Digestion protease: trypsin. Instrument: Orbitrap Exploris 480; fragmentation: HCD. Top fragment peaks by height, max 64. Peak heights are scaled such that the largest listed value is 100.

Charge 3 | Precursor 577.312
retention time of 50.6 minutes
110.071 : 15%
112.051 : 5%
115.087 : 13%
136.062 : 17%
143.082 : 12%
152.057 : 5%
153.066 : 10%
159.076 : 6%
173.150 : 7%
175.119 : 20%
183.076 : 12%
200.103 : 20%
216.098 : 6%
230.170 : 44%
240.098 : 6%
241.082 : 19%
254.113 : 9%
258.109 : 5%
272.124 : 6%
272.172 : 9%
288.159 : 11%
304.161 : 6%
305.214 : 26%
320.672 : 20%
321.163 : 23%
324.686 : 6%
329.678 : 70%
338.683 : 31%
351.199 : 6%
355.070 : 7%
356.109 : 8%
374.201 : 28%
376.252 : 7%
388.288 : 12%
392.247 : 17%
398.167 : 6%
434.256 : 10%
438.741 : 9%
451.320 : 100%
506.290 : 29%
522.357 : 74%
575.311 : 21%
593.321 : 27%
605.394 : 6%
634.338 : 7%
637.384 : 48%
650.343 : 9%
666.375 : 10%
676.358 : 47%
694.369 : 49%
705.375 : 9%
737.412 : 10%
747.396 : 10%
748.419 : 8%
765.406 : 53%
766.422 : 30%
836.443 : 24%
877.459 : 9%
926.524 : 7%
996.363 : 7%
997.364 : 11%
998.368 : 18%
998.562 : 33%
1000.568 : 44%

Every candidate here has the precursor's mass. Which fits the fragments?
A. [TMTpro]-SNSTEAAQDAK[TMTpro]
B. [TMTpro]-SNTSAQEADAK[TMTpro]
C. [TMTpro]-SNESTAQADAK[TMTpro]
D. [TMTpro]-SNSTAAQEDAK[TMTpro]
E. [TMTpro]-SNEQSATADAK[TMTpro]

Answer: D ([TMTpro]-SNSTAAQEDAK[TMTpro]). Matching b and y ions: 7 for A, 7 for B, 5 for C, 10 for D and 5 for E.

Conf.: 99%
Peaks accounted for: y1 451.320, y2 522.357, y3 637.384, y4 766.422, b1 392.247, b2 506.290, b3 593.321, b4 694.369, b5 765.406, b6 836.443, y4-H2O 748.419, y5-NH3 877.459, y5-H2O 2+ 438.741, b3-H2O 575.311, b4-H2O 676.358, b5-H2O 747.396, a4 666.375, a5 737.412, internal AA-CO 115.087, internal AA 143.082, internal AQ 200.103, internal QE-H2O 240.098, internal QE 258.109, cleaved tag 305.214